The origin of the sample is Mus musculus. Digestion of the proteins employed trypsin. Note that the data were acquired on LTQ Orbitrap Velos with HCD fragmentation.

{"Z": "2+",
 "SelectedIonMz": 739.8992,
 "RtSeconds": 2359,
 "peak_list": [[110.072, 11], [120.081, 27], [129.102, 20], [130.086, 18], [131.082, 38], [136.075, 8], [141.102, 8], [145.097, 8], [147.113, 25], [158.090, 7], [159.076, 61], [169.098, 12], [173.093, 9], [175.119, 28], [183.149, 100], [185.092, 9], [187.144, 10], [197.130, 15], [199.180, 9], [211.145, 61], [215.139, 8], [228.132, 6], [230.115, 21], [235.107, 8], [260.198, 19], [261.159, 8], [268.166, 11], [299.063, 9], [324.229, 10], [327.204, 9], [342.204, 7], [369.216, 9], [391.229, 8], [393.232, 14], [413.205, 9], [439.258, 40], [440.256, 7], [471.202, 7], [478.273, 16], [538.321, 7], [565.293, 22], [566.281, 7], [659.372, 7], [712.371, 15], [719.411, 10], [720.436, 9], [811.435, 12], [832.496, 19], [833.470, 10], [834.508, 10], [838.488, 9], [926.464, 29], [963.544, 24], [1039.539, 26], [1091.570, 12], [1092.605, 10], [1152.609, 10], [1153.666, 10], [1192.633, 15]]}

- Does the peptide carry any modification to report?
  None.

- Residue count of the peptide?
  The peptide has 14 residues.

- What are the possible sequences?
  1. SAAPLLDVFSSMLK - confident

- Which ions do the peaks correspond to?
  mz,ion
120.081,F immonium
129.102,y1-H2O
130.086,y1-NH3
131.082,a2
147.113,y1
159.076,b2
230.115,b3
260.198,y2
324.229,PLL internal
342.204,LLD internal
439.258,PLLD internal
440.256,b5
478.273,y4
538.321,PLLDV internal
565.293,y5
712.371,y6
811.435,y7
926.464,y8
1039.539,y9